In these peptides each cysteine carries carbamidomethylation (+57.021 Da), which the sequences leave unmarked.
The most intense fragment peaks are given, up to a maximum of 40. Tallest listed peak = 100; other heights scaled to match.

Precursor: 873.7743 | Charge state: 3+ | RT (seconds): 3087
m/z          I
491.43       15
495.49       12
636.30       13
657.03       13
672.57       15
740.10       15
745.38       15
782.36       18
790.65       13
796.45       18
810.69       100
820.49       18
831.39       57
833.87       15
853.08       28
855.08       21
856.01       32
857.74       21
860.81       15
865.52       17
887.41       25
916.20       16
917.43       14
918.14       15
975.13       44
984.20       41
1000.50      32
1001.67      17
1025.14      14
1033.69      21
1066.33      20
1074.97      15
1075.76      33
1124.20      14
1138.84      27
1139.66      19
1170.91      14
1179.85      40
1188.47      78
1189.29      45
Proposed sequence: AGPNDVVYFDHGAYIITDTVQVPK [0.99]
Molecular formula: C120H179N29O37; Measured neutral mass: 2618.301 Da
Identified fragments: {"b(15)^2": 810.69, "b(22)^2": 1188.47, "y(22)^3": 831.39, "b(18)^2": 975.13, "y(17)^2": 984.20, "b(22)-H2O^2": 1179.85, "y(9)": 1000.50, "y(8)": 887.41, "y(18)^2": 1033.69, "y(9) isotope": 1001.67, "b(13)^2": 672.57, "b(20)^2": 1074.97, "b(7)-NH3": 636.30}

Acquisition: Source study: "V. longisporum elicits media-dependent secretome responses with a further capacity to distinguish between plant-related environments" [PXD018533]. The sample was obtained from Verticillium longisporum. Sample conditions: strain: Vl43; material: culture supernatant (exoproteome); medium: simulated xylem medium; time: 4 days in test medium after 4 days pre-culture. Proteins were proteolysed with trypsin. Recorded with CID fragmentation (instrument: LTQ Orbitrap Velos). Fragment masses are of low resolution, good to about 0.5 m/z.